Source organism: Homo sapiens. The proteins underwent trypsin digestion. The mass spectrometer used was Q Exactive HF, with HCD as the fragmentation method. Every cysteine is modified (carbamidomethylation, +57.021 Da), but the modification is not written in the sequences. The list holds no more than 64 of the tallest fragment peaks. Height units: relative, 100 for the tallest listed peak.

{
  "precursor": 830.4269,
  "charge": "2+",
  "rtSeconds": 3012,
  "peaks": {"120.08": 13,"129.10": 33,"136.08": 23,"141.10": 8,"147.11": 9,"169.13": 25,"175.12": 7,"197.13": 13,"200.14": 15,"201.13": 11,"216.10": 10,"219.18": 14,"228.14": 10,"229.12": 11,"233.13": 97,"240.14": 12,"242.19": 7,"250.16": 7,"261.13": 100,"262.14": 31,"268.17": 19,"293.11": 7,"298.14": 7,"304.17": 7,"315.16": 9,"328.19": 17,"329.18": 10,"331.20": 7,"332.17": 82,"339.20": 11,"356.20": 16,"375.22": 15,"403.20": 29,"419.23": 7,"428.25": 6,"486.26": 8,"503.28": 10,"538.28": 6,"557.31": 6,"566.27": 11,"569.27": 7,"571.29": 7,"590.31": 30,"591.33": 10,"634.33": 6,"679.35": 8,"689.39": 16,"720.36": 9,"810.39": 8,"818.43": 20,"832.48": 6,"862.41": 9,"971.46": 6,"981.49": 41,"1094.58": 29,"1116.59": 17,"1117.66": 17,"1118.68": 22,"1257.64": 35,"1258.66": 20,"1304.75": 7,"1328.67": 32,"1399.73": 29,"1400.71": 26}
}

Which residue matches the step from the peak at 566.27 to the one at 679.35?
Peak-to-peak difference 113.08; matches leucine or isoleucine (L/I), residue mass 113.08.

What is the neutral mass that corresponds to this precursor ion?
First m/z − 1.00728, then × 2: 1658.839 Da.

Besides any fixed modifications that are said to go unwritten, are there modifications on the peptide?
Yes, report oxidation on M1.

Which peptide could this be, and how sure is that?
M[Oxidation]LAAYLYEVSQLKD
Chance of being right: 0.99
Not ruled out: nothing close

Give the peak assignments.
{"136.08": "immonium Y", "197.13": "b2-CH4SO", "201.13": "EV-CO internal", "216.10": "SQ internal", "229.12": "EV internal", "233.13": "a2", "261.13": "b2", "262.14": "y2", "268.17": "b3-CH4SO", "293.11": "YE internal", "304.17": "a3", "329.18": "SQL internal", "332.17": "b3", "339.20": "b4-CH4SO", "375.22": "y3", "403.20": "b4", "419.23": "LAAY internal", "428.25": "VSQL internal", "486.26": "y4-NH3", "503.28": "y4", "566.27": "b5", "590.31": "y5", "679.35": "b6", "689.39": "y6", "818.43": "y7", "971.46": "b8", "981.49": "y8", "1094.58": "y9", "1257.64": "y10", "1328.67": "y11", "1399.73": "y12"}

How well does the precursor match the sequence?
With a calculated m/z of 830.4186, the error comes to +10.0 ppm.